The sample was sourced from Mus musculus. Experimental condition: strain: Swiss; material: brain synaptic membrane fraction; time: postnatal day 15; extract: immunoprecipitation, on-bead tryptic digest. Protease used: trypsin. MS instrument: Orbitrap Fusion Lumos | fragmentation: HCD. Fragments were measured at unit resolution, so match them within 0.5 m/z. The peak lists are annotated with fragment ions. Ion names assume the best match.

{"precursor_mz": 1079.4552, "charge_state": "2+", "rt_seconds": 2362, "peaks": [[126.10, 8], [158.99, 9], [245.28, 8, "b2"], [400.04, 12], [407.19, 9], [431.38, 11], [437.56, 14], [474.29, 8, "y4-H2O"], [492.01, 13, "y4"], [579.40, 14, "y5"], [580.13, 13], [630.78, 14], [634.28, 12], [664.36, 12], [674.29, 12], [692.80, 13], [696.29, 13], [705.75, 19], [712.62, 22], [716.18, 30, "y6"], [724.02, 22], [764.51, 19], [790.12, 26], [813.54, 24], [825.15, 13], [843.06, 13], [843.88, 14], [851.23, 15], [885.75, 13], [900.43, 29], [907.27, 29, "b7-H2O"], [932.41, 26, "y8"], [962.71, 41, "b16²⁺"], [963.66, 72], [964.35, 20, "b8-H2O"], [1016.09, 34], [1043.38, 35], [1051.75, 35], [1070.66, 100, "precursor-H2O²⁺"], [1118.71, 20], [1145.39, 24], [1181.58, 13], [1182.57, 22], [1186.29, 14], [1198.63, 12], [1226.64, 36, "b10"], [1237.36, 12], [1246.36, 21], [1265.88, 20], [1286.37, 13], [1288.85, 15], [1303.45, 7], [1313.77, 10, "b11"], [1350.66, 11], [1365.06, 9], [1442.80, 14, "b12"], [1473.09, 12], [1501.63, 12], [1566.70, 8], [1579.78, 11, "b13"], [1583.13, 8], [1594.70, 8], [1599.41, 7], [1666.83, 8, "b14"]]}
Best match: LMDRFDFGEDSEHSEESK
Chance of being right: 90%
Modified residues: none; Elemental formula: C90H132N24O36S; Monoisotopic mass: 2156.8957 Da; Precursor mass error: +0.1 ppm; Bond coverage: 7 of 17; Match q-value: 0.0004; Precursor neutral mass: 2156.896 Da